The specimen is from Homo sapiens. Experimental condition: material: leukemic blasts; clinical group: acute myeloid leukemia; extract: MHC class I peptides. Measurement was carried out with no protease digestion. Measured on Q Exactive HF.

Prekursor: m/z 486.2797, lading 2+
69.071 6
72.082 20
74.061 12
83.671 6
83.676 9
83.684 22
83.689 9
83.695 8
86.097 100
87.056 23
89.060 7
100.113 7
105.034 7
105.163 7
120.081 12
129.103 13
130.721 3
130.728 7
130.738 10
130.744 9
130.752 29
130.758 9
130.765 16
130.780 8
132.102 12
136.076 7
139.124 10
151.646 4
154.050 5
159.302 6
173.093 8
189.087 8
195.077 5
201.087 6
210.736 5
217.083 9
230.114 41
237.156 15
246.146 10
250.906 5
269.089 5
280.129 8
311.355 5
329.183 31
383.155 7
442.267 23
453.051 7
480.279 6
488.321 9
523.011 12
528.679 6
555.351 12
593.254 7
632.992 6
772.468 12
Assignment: TQVLIGNNI [0.99]
Elemental formula: C42H74N12O14
Precursor error: +0.1 ppm
Bond coverage: 6 of 8
Protein: Enhancer of polycomb homolog 1 (EPC1, Q9H2F5)
Position in protein: 747-755
Organism: Homo sapiens
Marked peaks: 132.102: y1; 246.146: y2; 230.114: b2; 329.183: b3; 442.267: b4; 555.351: b5; 74.061: a1; 72.082: imm V; 86.097: imm L/I; 87.056: imm N